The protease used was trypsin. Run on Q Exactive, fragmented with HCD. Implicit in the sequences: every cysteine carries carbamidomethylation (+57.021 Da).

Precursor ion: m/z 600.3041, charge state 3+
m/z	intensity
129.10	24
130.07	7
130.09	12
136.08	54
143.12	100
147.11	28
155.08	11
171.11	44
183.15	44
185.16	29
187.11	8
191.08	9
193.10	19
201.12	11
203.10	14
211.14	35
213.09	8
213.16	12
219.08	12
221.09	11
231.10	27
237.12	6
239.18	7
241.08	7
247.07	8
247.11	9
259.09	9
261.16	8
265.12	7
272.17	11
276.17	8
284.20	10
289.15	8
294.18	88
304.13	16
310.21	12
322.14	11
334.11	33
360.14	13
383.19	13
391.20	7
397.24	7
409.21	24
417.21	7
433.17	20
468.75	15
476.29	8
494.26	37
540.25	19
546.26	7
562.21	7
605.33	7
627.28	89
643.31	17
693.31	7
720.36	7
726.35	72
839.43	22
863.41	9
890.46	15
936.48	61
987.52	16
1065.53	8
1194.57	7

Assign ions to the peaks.
mz,ion
129.10,y1-H2O
130.09,y1-NH3
136.08,imm Y
143.12,a2
147.11,y1
171.11,b2
183.15,PL-CO internal
187.11,VS internal
191.08,SM-CO internal
193.10,GY-CO internal
203.10,TE-CO internal
211.14,PL internal
213.09,TE-H2O internal
219.08,SM internal
221.09,GY internal
231.10,TE internal
237.12,YT-CO internal
241.08,EE-H2O internal
247.07,MD internal
247.11,YT-H2O internal
259.09,EE internal
265.12,YT internal
276.17,y2-H2O
284.20,b3
294.18,y2
304.13,GYT-H2O internal
322.14,GYT internal
334.11,SMD internal
360.14,TEE internal
391.20,y3-H2O
397.24,PLVS internal
409.21,y3
433.17,VSMD internal
468.75,y8²⁺
540.25,y4
605.33,b6
627.28,y5
643.31,PLVSMD internal
726.35,y6
839.43,y7
863.41,b8
936.48,y8
1065.53,y9
1194.57,y10

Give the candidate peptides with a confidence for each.
GILGYTEEPLVSMDFK
Match confidence: high
Likely also present: VLPGIDVLMDK [z=2] - b2 213.16, b3 310.21, y6 720.36, y8 890.46, y9 987.52